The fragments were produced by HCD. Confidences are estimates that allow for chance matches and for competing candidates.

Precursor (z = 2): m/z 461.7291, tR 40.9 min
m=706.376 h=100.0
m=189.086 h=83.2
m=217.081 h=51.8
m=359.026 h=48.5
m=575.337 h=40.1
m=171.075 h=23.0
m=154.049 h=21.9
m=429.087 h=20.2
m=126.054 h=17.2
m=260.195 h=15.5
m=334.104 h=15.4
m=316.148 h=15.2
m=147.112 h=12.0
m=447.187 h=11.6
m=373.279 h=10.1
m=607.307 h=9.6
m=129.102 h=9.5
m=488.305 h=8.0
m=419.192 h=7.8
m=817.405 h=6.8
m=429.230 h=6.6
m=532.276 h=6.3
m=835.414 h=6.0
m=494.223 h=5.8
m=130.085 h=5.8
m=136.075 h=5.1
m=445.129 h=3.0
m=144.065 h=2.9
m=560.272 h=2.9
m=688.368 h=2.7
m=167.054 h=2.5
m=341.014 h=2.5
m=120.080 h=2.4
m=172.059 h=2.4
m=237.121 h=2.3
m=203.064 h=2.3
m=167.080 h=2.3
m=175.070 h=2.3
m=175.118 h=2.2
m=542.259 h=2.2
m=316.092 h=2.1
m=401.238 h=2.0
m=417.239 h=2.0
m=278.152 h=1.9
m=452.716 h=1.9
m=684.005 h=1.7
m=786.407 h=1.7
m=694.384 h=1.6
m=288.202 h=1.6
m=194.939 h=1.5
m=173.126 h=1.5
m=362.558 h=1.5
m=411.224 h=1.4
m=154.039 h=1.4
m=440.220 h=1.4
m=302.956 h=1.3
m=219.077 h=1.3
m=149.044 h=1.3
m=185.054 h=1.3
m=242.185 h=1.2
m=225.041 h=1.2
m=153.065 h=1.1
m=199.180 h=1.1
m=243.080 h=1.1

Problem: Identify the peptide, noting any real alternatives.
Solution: SEMSDLLK [confident]

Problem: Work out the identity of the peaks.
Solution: 129.102 = y1-H2O, 130.085 = y1-NH3, 147.112 = y1, 175.070 = internal SD-CO, 185.054 = internal SD-H2O, 189.086 = a2, 203.064 = internal SD, 217.081 = b2, 219.077 = internal MS, 242.185 = y2-H2O, 260.195 = y2, 316.092 = internal MSD-H2O, 316.148 = internal SDL, 334.104 = internal MSD, 373.279 = y3, 429.230 = internal SDLL, 447.187 = internal MSDL, 488.305 = y4, 575.337 = y5, 688.368 = y6-H2O, 706.376 = y6, 817.405 = y7-H2O, 835.414 = y7

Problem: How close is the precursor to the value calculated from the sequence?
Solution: Using the theoretical m/z of 461.7311, one obtains an error of -4.4 ppm.

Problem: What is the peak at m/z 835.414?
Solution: m/z 835.414: y7, the last 7 residues (EMSDLLK), charge 1+.